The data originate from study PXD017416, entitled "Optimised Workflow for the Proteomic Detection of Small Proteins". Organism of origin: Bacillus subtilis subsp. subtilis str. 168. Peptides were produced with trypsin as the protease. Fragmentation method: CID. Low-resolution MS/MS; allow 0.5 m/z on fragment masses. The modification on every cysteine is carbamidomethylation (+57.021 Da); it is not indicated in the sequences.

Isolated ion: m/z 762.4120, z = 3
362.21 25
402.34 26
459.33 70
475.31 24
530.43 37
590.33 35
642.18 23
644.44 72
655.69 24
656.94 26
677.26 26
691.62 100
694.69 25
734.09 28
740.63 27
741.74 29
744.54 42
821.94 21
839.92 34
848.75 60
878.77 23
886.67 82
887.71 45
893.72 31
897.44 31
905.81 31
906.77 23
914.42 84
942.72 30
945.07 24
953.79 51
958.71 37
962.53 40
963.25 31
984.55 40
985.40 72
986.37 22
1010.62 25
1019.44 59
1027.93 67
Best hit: TFIIDPDGVIQTVEINAGGIGR (0.99)
Modified residues: none; Error: +3.4 ppm; Explained intensity: 69%; Bonds covered: 12 of 21; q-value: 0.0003; Source protein: Alkyl hydroperoxide reductase C (ahpC, P80239); Position in protein: 122-143; Species: Bacillus subtilis; Observed mass: 2284.214 Da; Cleavage: one end was not made by the enzyme; Residues whose order the peaks leave open: T1-F2, P6-V9, I10-T12, E14-I15, G19-I20, G21-R22
Fragment assignments: 362.21: b3 | 402.34: y4 | 459.33: y5 | 475.31: b4 | 530.43: y6 | 590.33: b5 | 642.18: b12-18^2+ | 644.44: y7 | 655.69: y13-18^2+ | 691.62: b13-18^2+ | 740.63: y8-17 | 821.94: b15^2+ | 848.75: y17^2+ | 878.77: b16^2+ | 886.67: y9 | 887.71: y9 iso1 | 914.42: b17^2+ | 942.72: b18^2+ | 958.71: b9 | 962.53: y19^2+ | 985.40: y10 | 986.37: y10 iso1 | 1019.44: y20^2+ | 1027.93: b20^2+